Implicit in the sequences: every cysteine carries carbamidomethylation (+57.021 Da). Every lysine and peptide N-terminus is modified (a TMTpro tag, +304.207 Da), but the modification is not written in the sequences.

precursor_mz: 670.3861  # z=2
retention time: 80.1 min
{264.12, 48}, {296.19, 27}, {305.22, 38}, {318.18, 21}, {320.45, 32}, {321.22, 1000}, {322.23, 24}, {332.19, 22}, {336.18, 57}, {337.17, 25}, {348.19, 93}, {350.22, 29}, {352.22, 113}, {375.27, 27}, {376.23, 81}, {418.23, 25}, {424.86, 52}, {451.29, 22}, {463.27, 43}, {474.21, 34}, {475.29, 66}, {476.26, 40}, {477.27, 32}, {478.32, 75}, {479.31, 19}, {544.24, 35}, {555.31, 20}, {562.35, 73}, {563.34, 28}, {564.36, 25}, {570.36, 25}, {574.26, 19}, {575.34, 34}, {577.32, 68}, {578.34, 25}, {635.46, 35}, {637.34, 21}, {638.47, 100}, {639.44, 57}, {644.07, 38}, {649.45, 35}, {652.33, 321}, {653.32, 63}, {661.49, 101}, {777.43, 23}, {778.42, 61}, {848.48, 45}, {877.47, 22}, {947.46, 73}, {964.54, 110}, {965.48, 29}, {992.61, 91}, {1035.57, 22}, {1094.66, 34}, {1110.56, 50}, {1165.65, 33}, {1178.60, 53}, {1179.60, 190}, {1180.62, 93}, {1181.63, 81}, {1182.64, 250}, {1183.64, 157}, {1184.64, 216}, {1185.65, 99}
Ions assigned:
- 778.42: y(7)
- 877.47: y(8) +V
- 964.54: y(9) +S
- 376.23: b(1) +A
- 463.27: b(2) +S
- 562.35: b(3) +V
- 649.45: b(4) +S
- 777.43: b(5) +Q
- 848.48: b(6) +A
- 1094.66: b(8) +VF
- 1165.65: b(9) +A
- 375.27: y(3)-H2O
- 475.29: y(4)-NH3
- 544.24: b(3)-H2O
- 348.19: a(1)
- 661.49: p-H2O^2+
- 965.48: y(9) iso1
What it could be: {"ASVSQAVFAR": 0.99}
Error: -0.3 ppm
Cleavages seen: 8 of 9
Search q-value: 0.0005

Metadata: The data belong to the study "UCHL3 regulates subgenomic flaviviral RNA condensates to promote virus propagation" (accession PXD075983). Sample: Homo sapiens. Sample conditions: strain: HEK293; material: streptavidin pulldown of cell lysate; extract: biotinylated proteins (BASU proximity labelling, streptavidin enrichment); mixed conditions: ZIKV sfRNA-BoxB or control RNA motif, Zika virus or mock infection. Digestion protease: trypsin. The fragmentation method was CID, and the measurements were made on Q Exactive HF. Fragment tolerance: 0.5 m/z.